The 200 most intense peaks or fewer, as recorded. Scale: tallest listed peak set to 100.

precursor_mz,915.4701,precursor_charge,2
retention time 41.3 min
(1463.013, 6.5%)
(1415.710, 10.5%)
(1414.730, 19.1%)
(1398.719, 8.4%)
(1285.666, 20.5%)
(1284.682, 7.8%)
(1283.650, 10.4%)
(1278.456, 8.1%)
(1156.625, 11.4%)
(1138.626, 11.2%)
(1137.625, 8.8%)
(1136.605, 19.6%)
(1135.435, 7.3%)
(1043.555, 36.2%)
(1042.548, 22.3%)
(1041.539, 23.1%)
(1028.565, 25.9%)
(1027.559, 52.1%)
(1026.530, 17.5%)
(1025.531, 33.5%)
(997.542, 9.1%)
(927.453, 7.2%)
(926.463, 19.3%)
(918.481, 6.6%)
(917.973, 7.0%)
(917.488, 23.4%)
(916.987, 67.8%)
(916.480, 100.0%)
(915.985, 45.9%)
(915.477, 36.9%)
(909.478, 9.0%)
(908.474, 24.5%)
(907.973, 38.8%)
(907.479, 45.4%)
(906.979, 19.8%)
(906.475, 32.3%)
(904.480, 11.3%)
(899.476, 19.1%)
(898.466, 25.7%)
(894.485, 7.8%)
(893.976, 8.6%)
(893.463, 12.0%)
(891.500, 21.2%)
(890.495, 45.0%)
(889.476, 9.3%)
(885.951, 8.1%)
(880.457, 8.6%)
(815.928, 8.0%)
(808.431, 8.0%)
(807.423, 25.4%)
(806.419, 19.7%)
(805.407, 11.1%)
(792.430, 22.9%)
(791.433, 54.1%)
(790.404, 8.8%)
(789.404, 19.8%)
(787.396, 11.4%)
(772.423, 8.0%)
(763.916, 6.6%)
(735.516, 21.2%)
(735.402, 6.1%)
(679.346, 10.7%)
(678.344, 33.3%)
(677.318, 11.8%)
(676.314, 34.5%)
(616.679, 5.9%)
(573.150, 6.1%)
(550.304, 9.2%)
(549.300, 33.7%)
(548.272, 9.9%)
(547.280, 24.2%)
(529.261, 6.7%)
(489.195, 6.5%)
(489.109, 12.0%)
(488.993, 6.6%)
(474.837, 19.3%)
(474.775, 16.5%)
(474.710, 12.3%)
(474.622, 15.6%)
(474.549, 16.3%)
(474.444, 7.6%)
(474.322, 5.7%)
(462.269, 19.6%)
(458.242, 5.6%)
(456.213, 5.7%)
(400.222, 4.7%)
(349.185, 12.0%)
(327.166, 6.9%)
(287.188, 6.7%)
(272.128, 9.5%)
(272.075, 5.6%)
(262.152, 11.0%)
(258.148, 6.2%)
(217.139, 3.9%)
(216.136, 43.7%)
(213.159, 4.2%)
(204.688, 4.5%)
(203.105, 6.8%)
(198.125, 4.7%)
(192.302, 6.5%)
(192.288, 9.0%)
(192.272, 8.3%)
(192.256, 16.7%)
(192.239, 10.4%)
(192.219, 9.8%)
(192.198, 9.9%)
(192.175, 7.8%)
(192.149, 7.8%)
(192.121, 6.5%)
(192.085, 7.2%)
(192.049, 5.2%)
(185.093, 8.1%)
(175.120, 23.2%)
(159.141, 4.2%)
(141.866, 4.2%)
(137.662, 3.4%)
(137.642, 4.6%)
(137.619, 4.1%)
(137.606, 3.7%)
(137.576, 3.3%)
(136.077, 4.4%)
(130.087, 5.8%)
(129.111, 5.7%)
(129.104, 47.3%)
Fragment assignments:
m/z 175.12: y1
m/z 262.15: y2
m/z 349.19: y3
m/z 547.28: y5
m/z 676.31: y6
m/z 677.32: y6 iso1
m/z 789.40: y7
m/z 790.40: y7 iso1
m/z 926.46: b7
m/z 1283.65: b10
Proposed peptide: ELRRQNEDIEPTSSR
How sure: 0.90
Chemical formula: C73H124N26O29 | Calculated mass: 1828.9028 Da | Share of listed intensity explained: 9% | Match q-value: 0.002 | Organism: Homo sapiens | Neutral mass: 1828.926 Da

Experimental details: Sample: Homo sapiens. Recorded for this sample: strain: HEK293T; material: cells; genotype: stable expression of C-terminal SFB-tagged SLX4IP; treatment: mitomycin C; dose: 100 ng/ml; time: 24 h; extract: tandem affinity purification (streptavidin and S-protein beads). The peptides come from proteins digested with trypsin. Setup: Q Exactive, HCD.